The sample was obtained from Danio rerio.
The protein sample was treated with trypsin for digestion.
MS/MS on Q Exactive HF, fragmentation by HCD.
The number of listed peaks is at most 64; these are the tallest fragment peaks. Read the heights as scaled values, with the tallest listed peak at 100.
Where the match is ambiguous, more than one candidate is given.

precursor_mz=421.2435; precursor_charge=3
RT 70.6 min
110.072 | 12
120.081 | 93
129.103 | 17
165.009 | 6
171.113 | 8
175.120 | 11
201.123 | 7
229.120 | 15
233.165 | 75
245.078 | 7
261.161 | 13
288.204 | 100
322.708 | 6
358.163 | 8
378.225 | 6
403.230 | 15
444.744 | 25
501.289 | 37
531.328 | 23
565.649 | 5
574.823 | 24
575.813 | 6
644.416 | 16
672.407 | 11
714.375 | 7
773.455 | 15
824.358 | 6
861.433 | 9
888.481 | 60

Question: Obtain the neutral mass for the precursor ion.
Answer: The calculation (m/z − 1.00728) × 3 returns 1260.709 Da.

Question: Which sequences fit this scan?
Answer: LFIDELKDLR [very high]

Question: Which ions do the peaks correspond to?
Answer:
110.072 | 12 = ?
120.081 | 93 = immonium F
129.103 | 17 = ?
165.009 | 6 = ?
171.113 | 8 = ?
175.120 | 11 = y1
201.123 | 7 = int(ID-28)
229.120 | 15 = int(ID)
233.165 | 75 = a2
245.078 | 7 = int(DE)
261.161 | 13 = b2
288.204 | 100 = y2
322.708 | 6 = y5^2
358.163 | 8 = int(IDE)
378.225 | 6 = y6-18^2
403.230 | 15 = y3
444.744 | 25 = y7^2
501.289 | 37 = y8^2
531.328 | 23 = y4
565.649 | 5 = ?
574.823 | 24 = y9^2
575.813 | 6 = ?
644.416 | 16 = y5
672.407 | 11 = ?
714.375 | 7 = ?
773.455 | 15 = y6
824.358 | 6 = ?
861.433 | 9 = ?
888.481 | 60 = y7

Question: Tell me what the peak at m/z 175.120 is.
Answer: m/z 175.120 is labelled y1, which refers to the last residue (R), charge 1+.

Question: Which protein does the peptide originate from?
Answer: Collagen alpha-1(VI) chain (col6a1, A0AB32U3A8), residues 65 to 74.

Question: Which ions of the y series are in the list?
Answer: y1, y2, y3, y4, y5, y6, y7, y8 and y9.